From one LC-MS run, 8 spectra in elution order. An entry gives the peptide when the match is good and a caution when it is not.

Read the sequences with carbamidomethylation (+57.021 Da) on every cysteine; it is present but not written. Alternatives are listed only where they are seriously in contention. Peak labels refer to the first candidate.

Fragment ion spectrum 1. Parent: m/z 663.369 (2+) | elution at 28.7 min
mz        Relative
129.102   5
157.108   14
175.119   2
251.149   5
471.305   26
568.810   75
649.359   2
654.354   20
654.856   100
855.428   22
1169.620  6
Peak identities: precursor-NH3++ 654.856, y4 471.305, b9 855.428, precursor-H2O++ 654.354, y1-H2O 157.108, y12 1169.620, y1 175.119
Candidates:
1. RSAAPAATEKAPR [0.90]
Formula: C55H96N20O18
Theoretical neutral mass: 1324.7211 Da
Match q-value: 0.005
Observed mass: 1324.723 Da

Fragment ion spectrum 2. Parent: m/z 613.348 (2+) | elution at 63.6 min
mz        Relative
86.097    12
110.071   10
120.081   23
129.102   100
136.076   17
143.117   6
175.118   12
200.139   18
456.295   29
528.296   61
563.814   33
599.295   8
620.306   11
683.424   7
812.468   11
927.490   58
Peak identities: y9++ 528.296, y8 927.490, y10++ 563.814, y4 456.295, int AK 200.139, y1 175.118, L/I immonium 86.097, y7 812.468, y6 683.424, a2 143.117
Candidates:
1. VAKDENLPLAR [0.99]
Formula: C53H92N16O17
Theoretical neutral mass: 1224.6826 Da
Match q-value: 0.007
Observed mass: 1224.681 Da

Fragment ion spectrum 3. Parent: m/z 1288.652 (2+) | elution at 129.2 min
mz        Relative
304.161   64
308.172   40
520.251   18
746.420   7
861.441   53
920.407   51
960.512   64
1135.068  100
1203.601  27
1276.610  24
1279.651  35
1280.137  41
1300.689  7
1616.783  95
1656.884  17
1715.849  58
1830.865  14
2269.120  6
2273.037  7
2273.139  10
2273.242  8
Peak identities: y19++ 1135.068, y13 1616.783, y2 304.161, b9 960.512, y14 1715.849, b8 861.441, y7 920.407, precursor-NH3++ 1280.137, b3 308.172, precursor-H2O++ 1279.651, y20++ 1203.601, y10 1276.610, b5 520.251, b15 1656.884, y15 1830.865, b20 2273.139, b12 1300.689, b7 746.420, y19 2269.120
Candidates:
1. GIHPDLIDVPKDEVKPEQFDER [0.90]
Formula: C114H178N30O38
Theoretical neutral mass: 2575.2918 Da
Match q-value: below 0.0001
Observed mass: 2575.289 Da

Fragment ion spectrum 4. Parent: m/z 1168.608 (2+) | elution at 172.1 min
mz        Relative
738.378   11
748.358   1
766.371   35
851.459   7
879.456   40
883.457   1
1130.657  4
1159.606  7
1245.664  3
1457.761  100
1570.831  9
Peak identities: y13 1457.761, b8 879.456, b7 766.371, a7 738.378, y14 1570.831, a8 851.459, precursor-H2O++ 1159.606, y10 1130.657, y11 1245.664, b7-H2O 748.358
Candidates:
1. TLIEDGHIPDDTTIQVLTQAR [0.60]
Observed mass: 2335.201 Da

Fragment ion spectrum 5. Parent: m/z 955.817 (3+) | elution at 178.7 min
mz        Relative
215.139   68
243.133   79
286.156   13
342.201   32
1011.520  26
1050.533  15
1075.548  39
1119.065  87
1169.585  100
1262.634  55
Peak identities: y22++ 1169.585, y21++ 1119.065, b2 243.133, a2 215.139, y23++ 1262.634, y20++ 1075.548, b3 342.201, y18++ 1011.520, y9 1050.533, int VW 286.156
Candidates:
1. EIVWTSGATESDNLALKGVAHFYQTK [0.45]
2. EIVWTSGATESDNLAIKGVAHFYQTK [0.45]
Mass alone cannot separate the I and L versions.
Observed mass: 2864.429 Da

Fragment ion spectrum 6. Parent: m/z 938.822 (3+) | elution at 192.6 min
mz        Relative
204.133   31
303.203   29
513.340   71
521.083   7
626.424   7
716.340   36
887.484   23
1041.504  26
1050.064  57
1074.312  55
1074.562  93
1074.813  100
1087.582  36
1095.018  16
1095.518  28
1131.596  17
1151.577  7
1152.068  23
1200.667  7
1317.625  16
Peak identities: y5 513.340, y19++ 1050.064, y10 1087.582, b5 716.340, y2 204.133, y3 303.203, b18++ isotope 1095.518, b8 1041.504, y16++ 887.484, y20++ 1131.596, b18++ 1095.018, y11 1200.667, y6 626.424
Candidates:
1. KNYFYPDLPKGYQISQMDLPIVGK [0.90]
Formula: C132H200N30O36S
Theoretical neutral mass: 2813.4462 Da
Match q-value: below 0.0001
Observed mass: 2813.444 Da

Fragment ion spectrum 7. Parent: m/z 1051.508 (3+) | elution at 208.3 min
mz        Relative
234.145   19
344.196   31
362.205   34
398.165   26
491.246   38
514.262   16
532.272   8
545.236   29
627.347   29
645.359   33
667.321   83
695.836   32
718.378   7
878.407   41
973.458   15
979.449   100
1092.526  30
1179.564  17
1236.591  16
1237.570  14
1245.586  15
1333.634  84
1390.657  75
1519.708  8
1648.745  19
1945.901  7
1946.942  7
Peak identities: y8 979.449, y12 1333.634, y12++ 667.321, y13 1390.657, y7 878.407, y4 491.246, b3 362.205, b6-H2O 645.359, y13++ 695.836, b3-H2O 344.196, y9 1092.526, int PANDF 545.236, int PAND 398.165, y2 234.145, y15 1648.745, y10 1179.564, y11 1236.591, y23++ 1245.586, y18++ 973.458, y14 1519.708, b5-H2O 532.272, y18 1945.901, y6 718.378
Candidates:
1. FTLSTLPANDFPTVEEGPGSLTCNLEQSK [0.99]
Formula: C137H214N34O49S
Theoretical neutral mass: 3151.5020 Da
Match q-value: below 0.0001
Observed mass: 3151.502 Da

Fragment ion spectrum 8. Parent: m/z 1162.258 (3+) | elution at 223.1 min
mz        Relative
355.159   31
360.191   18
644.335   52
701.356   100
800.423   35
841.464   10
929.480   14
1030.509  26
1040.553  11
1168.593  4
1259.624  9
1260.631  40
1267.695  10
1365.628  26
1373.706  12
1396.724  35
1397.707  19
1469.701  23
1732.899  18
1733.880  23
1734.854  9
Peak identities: y7 701.356, y6 644.335, y12 1260.631, y8 800.423, int PEQ 355.159, y10 1030.509, int PYV 360.191, y16 1732.899, y9 929.480, y13 1373.706, b10 1040.553, b8 841.464, b16-H2O 1734.854, b11 1168.593
Candidates:
1. VLAQLCGVQAQTEPEQPYVLVMTEVGPSDVAR [0.90]
Formula: C151H246N40O50S2
Theoretical neutral mass: 3483.7378 Da
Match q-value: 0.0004
Observed mass: 3483.752 Da

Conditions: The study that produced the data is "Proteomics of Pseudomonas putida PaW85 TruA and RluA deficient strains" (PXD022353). Sample organism: Pseudomonas putida KT2440. Protein digestion was performed with trypsin. Acquisition was done on LTQ Orbitrap XL.